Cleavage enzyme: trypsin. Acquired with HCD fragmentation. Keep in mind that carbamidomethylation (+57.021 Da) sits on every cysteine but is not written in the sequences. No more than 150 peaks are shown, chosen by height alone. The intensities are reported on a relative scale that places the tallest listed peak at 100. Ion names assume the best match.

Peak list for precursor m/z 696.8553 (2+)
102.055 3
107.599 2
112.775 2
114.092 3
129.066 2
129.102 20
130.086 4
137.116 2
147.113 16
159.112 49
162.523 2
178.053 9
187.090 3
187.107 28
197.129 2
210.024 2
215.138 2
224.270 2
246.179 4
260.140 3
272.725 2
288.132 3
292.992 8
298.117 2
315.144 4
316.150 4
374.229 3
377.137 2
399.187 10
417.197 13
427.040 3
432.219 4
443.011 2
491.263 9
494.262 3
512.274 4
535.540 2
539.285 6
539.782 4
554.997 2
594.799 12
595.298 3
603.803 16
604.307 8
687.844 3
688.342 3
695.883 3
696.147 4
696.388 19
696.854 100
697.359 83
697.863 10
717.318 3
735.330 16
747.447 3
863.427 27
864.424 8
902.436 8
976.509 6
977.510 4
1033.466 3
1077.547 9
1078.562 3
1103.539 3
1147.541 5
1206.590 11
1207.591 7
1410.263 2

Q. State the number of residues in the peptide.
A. Residues: 12.

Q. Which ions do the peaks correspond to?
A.
* 696.854 = precursor++
* 697.359 = precursor++ M+1
* 159.112 = a2
* 187.107 = b2
* 863.427 = y7
* 129.102 = y1-H2O
* 735.330 = y6
* 147.113 = y1
* 603.803 = y10++
* 417.197 = b4
* 594.799 = y10-H2O++
* 1206.590 = y10
* 399.187 = b4-H2O
* 697.863 = precursor++ M+2
* 491.263 = y4
* 1077.547 = y9
* 864.424 = y7 M+1
* 604.307 = y10++ M+1
* 902.436 = b8
* 1207.591 = y10 M+1
* 976.509 = y8
* 539.285 = y9++
* 1147.541 = b10
* 316.150 = b3
* 539.782 = y9++ M+1
* 512.274 = b5-H2O
* 130.086 = y1-NH3
* 977.510 = y8 M+1
* 246.179 = y2
* 432.219 = y7++
* 688.342 = precursor-NH3++
* 717.318 = y6-H2O
* 1033.466 = b9
* 687.844 = precursor-H2O++
* 595.298 = y10-H2O++ M+1
* 102.055 = imm. E
* 197.129 = internal TI-H2O
* 215.138 = internal TI

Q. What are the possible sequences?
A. SVETIKEDMNVK (confidence 99%)